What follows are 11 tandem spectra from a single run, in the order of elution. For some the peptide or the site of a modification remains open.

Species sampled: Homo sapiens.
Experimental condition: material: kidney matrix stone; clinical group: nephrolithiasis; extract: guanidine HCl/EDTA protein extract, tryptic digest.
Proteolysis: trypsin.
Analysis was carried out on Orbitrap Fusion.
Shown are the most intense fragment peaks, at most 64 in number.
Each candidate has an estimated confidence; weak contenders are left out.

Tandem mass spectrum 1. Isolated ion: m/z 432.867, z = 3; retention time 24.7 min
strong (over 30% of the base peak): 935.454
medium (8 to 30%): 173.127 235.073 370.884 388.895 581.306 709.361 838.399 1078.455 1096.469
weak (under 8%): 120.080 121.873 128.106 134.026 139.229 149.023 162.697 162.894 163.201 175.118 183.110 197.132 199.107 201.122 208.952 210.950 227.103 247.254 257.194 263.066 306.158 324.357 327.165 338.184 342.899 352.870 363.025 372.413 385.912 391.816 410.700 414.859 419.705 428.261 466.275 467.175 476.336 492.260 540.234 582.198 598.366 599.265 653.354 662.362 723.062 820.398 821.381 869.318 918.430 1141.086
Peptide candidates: {"VTC[+58.0055]PEQDKYR": "fairly high"}
Explained peaks:
175.118  y1 +R
338.184  y2 +Y
466.275  y3 +K
581.306  y4 +D
709.361  y5 +Q
838.399  y6 +E
419.705  y6++
935.454  y7 +P
1096.469  y8 +C[+58.0055]
599.265  y9++ +T
201.122  b2 +VT
820.398  y6-H2O
821.381  y6-NH3
410.700  y6-H2O++
918.430  y7-NH3
1078.455  y8-H2O
183.110  b2-H2O
173.127  a2
199.107  int. PE-CO
227.103  int. PE
235.073  int. TC[+58.0055]-CO
263.066  int. TC[+58.0055]

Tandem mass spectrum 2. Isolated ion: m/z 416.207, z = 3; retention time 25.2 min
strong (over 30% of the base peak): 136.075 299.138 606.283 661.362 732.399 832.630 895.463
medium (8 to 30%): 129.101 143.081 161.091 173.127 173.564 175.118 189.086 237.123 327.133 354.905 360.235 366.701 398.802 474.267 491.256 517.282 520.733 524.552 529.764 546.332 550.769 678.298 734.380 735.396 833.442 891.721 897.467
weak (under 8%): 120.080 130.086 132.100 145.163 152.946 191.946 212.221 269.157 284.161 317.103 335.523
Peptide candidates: {"STYYADSVKGR": "high"}
Explained peaks:
175.118  y1 +R
360.235  y3 +KG
546.332  y5 +SV
661.362  y6 +D
732.399  y7 +A
366.701  y7++
895.463  y8 +Y
529.764  y9++ +Y
189.086  b2 +ST
161.091  a2
299.138  int. YY-CO
327.133  int. YY
136.075  imm Y

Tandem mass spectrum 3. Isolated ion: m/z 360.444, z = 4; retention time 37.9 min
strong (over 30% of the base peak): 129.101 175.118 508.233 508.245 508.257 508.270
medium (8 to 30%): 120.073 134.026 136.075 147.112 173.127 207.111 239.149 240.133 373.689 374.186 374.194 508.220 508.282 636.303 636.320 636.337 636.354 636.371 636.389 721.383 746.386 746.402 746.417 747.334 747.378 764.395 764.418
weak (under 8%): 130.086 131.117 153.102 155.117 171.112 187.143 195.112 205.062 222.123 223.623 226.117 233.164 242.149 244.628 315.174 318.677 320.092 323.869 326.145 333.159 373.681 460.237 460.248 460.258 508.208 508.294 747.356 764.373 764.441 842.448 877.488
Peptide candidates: {"LKC[+58.0055]ASLQKFGER picked at isotope +1": "medium"}
Explained peaks:
175.118  y1 +R
508.257  y4 +FGE
636.354  y5 +K
318.677  y5++
764.395  y6 +Q
877.488  y7 +L
746.402  y6-H2O
747.378  y6-NH3
374.194  y6-NH3++
320.092  int. C[+58.0055]AS

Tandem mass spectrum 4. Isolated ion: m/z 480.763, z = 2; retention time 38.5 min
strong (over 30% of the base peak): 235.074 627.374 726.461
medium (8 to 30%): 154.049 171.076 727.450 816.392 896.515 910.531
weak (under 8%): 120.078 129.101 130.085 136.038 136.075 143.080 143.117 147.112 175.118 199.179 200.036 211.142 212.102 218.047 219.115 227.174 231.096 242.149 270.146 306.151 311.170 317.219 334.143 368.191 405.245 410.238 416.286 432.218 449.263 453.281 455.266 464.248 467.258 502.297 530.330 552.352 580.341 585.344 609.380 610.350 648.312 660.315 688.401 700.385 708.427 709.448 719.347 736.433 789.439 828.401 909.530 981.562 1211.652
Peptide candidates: {"SM[+15.9949]VPNVGLK": "high"}
Explained peaks:
147.112  y1 +K
317.219  y3 +GL
416.286  y4 +V
530.330  y5 +N
627.374  y6 +P
726.461  y7 +V
235.074  b2 +SM[+15.9949]
334.143  b3 +V
129.101  y1-H2O
130.085  y1-NH3
610.350  y6-NH3
171.076  b2-CH4SO
270.146  b3-CH4SO
306.151  a3
212.102  int. PN
311.170  int. VPN
368.191  int. PNVG
410.238  int. VPNV

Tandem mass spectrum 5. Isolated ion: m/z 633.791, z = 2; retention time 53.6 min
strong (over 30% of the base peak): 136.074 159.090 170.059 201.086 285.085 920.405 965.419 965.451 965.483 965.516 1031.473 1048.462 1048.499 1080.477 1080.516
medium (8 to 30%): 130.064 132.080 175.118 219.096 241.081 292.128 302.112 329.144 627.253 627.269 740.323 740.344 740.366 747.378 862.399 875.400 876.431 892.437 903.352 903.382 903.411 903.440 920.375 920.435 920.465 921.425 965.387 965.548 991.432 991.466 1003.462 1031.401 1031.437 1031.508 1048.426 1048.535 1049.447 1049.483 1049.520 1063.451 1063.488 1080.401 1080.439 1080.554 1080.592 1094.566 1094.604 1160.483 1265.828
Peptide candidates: {"WDGERLYQEA": "medium"}
Explained peaks:
219.096  y2 +EA
965.483  y8
1080.477  y9 +D
302.112  b2 +WD
920.435  b7
1048.499  b8 +Q
201.086  y2-H2O
329.144  y3-H2O
1063.451  y9-NH3
627.253  b5-NH3
740.344  b6-NH3
903.411  b7-NH3
1031.473  b8-NH3
1160.483  b9-NH3
892.437  a7
136.074  imm Y
159.090  imm W

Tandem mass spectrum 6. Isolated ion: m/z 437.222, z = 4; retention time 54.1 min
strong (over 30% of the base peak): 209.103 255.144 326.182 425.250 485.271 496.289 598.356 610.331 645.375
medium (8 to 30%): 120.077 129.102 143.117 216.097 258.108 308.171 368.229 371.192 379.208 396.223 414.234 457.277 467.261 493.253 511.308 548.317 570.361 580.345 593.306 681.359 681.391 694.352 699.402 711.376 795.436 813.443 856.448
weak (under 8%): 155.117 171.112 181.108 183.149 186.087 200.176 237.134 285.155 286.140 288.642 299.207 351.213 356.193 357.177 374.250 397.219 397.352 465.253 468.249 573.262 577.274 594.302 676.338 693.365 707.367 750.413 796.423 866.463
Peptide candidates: {"GLFEDTNLC[+58.0055]AIHAKR": "low"}
Explained peaks:
374.250  y3 +AKR
511.308  y4 +H
856.448  y7 +C[+58.0055]AI
485.271  y8++ +L
171.112  b2 +GL
143.117  a2

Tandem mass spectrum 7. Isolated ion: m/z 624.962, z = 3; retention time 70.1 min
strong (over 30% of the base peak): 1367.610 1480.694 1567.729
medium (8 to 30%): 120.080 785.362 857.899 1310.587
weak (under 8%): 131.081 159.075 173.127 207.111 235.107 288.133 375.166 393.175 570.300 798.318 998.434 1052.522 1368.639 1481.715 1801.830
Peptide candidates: {"ASFSLGPC[+58.0055]GRGPDFFTR": "fairly high"}
Explained peaks:
570.300  y4
1052.522  y9
1310.587  y11 +PC[+58.0055]
1367.610  y12 +G
1480.694  y13 +L
1567.729  y14 +S
857.899  y15++ +F
1801.830  y16 +S
159.075  b2 +AS
393.175  b4 +FS
288.133  b3-H2O
375.166  b4-H2O
131.081  a2
207.111  int. SF-CO
235.107  int. SF
120.080  imm F

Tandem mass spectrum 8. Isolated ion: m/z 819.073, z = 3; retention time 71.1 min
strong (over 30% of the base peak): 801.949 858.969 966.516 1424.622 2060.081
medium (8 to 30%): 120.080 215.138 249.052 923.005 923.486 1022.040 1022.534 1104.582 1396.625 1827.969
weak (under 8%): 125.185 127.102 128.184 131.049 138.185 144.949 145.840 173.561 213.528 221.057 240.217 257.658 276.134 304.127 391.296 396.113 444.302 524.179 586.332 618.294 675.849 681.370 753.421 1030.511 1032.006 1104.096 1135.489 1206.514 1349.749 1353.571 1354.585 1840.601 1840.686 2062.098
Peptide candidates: {"SC[+58.0055]FQSQNPGVSTVVLGAYDLRR": "fairly high"}
Explained peaks:
444.302  y3 +LRR
1349.749  y12
753.421  y14++ +GV
801.949  y15++ +P
858.969  y16++ +N
923.005  y17++ +Q
966.516  y18++ +S
2060.081  y19 +Q
249.052  b2 +SC[+58.0055]
524.179  b4 +FQ
1827.969  y17-NH3
1022.040  y19-NH3++
221.057  a2
276.134  int. FQ
120.080  imm F
1022.534  y19-NH3++ 13C

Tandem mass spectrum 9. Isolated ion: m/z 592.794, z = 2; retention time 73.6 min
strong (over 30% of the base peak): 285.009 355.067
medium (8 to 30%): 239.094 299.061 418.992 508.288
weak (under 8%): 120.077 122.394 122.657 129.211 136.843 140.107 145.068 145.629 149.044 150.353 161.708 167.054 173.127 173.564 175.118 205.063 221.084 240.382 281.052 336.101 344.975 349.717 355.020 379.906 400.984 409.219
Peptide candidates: {"M[+15.9949]GMIIDVFSR": "medium"}
Explained peaks:
175.118  y1 +R
409.219  y3 +FS
508.288  y4 +V
205.063  b2 +M[+15.9949]G
336.101  b3 +M

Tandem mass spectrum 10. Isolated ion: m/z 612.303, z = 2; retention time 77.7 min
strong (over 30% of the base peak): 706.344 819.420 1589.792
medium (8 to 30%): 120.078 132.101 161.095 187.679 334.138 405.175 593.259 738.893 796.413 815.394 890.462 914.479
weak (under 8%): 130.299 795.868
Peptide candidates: {"ADFALLC[+58.0055]LDGK": "fairly high"}
Explained peaks:
593.259  y5
706.344  y6 +L
819.420  y7 +L
890.462  y8 +A
334.138  b3 +ADF
405.175  b4 +A
120.078  imm F

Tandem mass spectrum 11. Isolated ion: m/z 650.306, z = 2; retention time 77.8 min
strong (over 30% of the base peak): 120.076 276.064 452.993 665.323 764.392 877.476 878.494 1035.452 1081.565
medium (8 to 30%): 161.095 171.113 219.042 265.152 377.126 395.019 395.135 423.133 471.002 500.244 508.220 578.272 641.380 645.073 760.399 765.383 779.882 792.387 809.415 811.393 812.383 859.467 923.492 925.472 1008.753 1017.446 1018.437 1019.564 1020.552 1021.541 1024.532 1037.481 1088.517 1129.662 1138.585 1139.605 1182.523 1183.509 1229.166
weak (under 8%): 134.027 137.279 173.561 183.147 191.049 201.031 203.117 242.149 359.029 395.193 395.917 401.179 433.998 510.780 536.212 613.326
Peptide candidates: {"C[+58.0055]GGFLVREDFV": "fairly high"}
Explained peaks:
265.152  y2 +FV
665.323  y5 +RED
764.392  y6 +V
877.476  y7 +L
1081.565  y9 +GF
1138.585  y10 +G
219.042  b2 +C[+58.0055]G
276.064  b3 +G
423.133  b4 +F
536.212  b5 +L
1035.452  b9
1182.523  b10 +F
859.467  y7-H2O
201.031  b2-H2O
1017.446  b9-H2O
134.027  a1
191.049  a2
395.135  a4
508.220  a5
401.179  int. RED
500.244  int. VRED